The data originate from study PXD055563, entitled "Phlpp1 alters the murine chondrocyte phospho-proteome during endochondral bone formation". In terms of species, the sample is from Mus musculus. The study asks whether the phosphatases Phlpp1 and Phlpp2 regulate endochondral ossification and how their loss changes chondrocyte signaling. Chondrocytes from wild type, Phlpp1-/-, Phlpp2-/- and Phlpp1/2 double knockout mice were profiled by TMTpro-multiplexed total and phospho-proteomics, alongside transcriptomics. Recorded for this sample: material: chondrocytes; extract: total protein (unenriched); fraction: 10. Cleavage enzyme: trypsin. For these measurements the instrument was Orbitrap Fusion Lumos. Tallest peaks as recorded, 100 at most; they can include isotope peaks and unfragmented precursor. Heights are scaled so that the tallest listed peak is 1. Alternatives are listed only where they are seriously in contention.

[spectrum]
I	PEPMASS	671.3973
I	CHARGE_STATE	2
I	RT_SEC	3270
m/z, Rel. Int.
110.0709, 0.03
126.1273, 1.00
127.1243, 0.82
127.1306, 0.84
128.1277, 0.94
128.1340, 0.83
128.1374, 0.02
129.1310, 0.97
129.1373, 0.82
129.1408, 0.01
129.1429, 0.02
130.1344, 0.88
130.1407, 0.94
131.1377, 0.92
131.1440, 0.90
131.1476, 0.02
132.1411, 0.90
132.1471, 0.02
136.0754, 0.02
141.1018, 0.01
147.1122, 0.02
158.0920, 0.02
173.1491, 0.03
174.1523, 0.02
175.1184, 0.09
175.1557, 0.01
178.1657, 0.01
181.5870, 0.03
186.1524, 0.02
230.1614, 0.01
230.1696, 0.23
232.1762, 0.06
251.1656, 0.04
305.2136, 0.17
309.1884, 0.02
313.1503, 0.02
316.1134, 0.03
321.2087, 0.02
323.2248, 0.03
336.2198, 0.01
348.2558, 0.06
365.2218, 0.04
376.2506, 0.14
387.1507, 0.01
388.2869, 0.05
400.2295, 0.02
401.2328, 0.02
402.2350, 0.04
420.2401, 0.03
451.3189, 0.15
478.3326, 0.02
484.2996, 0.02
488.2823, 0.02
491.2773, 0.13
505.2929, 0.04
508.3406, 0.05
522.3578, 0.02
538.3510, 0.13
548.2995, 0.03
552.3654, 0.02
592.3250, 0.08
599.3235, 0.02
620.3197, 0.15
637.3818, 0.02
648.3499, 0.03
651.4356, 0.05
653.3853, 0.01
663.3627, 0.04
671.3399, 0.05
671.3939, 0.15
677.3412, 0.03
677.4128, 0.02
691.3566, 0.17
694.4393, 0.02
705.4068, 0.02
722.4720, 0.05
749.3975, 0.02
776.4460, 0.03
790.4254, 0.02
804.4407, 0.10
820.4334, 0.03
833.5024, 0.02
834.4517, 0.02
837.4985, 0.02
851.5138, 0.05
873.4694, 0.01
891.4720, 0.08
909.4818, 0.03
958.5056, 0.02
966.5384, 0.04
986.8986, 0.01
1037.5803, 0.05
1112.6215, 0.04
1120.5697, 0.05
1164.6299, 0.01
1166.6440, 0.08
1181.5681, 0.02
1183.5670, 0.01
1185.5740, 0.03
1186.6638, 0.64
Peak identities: {"126.13": "reporter ion", "129.13": "reporter ion", "130.14": "reporter ion", "128.13": "reporter ion", "131.14": "reporter ion", "131.14": "reporter ion", "132.14": "reporter ion", "130.13": "reporter ion", "127.13": "reporter ion", "128.13": "reporter ion", "129.14": "reporter ion", "127.12": "reporter ion", "305.21": "whole tag", "691.36": "b4+", "671.39": "prec++", "620.32": "b3+", "451.32": "y1+", "376.25": "b1+", "491.28": "b2+", "538.35": "y2+", "804.44": "b5+", "891.47": "b6+", "592.33": "a3+", "348.26": "a1+", "722.47": "y4+", "851.51": "y5+", "651.44": "y3+", "966.54": "y6+", "663.36": "a4+", "776.45": "a5+", "316.11": "int(DEA)", "132.15": "reporter ion", "131.15": "reporter ion", "833.50": "y5-H2O+", "129.14": "reporter ion", "128.14": "reporter ion", "129.14": "reporter ion", "873.47": "b6-H2O+"}
Top hit: [+304.2071]-ADEALSK[+304.2071]
Match confidence: confident
Modified residues: a TMTpro tag on the N-terminus and a TMTpro tag on K7
Molecular formula: C46[13C]14H102N10[15N]4O19
Calculated monoisotopic mass: 1340.7797 Da
Share of listed intensity explained: 84%
Cleavages seen: 6 of 6
Organism: Mus musculus
Order not fixed by the main ion series: none